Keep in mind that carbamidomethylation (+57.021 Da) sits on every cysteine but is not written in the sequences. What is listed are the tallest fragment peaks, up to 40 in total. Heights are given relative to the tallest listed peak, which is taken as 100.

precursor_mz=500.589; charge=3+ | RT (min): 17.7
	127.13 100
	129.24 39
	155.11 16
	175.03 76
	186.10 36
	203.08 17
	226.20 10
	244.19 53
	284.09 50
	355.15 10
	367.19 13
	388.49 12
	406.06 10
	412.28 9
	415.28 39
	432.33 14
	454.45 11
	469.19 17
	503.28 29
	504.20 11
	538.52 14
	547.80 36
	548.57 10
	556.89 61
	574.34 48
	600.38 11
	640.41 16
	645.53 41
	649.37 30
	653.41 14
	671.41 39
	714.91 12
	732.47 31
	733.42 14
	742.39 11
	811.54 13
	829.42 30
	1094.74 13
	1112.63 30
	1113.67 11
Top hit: AMGKPGEPSAAASTPK
Probability correct: 0.99
Theoretical neutral mass: 1498.7450 Da; Explained intensity: 64%; Bond coverage: 10 of 15; Protein: Translation initiation factor 2 (TK0001_5588, A0A2N9AXV3); Position in protein: 54-69; Measured neutral mass: 1498.745 Da; Order not shown by the fragments: G3-K4, P5-E7, S13-T14, P15-K16
Annotated peaks:
| m/z | ion |
|---|---|
| 129.24 | y1-H2O |
| 175.03 | a2 |
| 203.08 | b2 |
| 226.20 | y2-H2O |
| 244.19 | y2 |
| 367.19 | y8^2+ |
| 415.28 | y9^2+ |
| 432.33 | y4 |
| 503.28 | y5 |
| 504.20 | y5 13C |
| 556.89 | y12^2+ |
| 574.34 | y6 |
| 640.41 | y14-H2O^2+ |
| 645.53 | y7 |
| 649.37 | y14^2+ |
| 653.41 | b7-H2O |
| 671.41 | b7 |
| 714.91 | y15^2+ |
| 732.47 | y8 |
| 733.42 | y8 13C |
| 829.42 | y9 |
| 1112.63 | y12 |
| 1113.67 | y12 13C |

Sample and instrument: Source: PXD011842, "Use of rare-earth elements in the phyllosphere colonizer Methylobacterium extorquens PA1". The sample comes from Methylorubrum extorquens PA1. Sample conditions: strain: PA1; material: bacterial cells. Digestion protease: trypsin. Fragmentation by HCD; spectra measured on Orbitrap Fusion. Low-resolution MS/MS; allow 0.5 m/z on fragment masses.